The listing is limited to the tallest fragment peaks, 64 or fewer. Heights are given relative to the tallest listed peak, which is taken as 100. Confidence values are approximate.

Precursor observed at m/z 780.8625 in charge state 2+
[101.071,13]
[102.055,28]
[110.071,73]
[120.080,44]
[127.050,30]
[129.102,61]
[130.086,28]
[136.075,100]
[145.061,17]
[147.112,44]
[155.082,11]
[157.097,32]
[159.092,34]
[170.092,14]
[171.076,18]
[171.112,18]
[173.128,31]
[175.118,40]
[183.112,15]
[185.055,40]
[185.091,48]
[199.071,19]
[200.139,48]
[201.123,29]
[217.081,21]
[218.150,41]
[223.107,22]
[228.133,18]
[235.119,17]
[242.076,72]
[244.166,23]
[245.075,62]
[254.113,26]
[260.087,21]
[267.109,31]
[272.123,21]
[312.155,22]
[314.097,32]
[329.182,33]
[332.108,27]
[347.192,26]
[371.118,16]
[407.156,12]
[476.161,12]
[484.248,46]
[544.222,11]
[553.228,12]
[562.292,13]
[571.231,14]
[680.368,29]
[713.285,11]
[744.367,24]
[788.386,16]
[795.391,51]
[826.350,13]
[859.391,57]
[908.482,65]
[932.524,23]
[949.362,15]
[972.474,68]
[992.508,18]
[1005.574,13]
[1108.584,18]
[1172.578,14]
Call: GSDESLLDM(ox)LHEAK
ID confidence: confident, 99%
Mods: oxidation on M9; Molecular formula: C64H105N17O26S; Monoisotopic mass: 1559.7137 Da; Precursor error: -2.1 ppm; Intensity explained: 53%; Bonds covered: 11 of 13; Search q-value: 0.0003; Neutral mass: 1559.710 Da
Assigned peaks: 102.055: imm. E, 110.071: imm. H, 127.050: b(2)-H2O, 129.102: y(1)-H2O, 130.086: y(1)-NH3, 145.061: b(2), 147.112: y(1), 200.139: y(2)-H2O, 201.123: y(2)-NH3, 218.150: y(2), 242.076: b(3)-H2O, 260.087: b(3), 314.097: internal SDE-H2O, 329.182: y(3)-H2O, 332.108: internal SDE, 347.192: y(3), 371.118: b(4)-H2O, 476.161: b(5), 484.248: y(4), 571.231: b(6)-H2O, 680.368: y(6)-CH4SO, 744.367: y(6), 795.391: y(7)-CH4SO, 859.391: y(7), 908.482: y(8)-CH4SO, 972.474: y(8), 1172.578: y(10)

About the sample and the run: Proteolysis: trypsin. MS instrument: Q Exactive. Charge deconvolution was applied to those fragments whose charge was readable.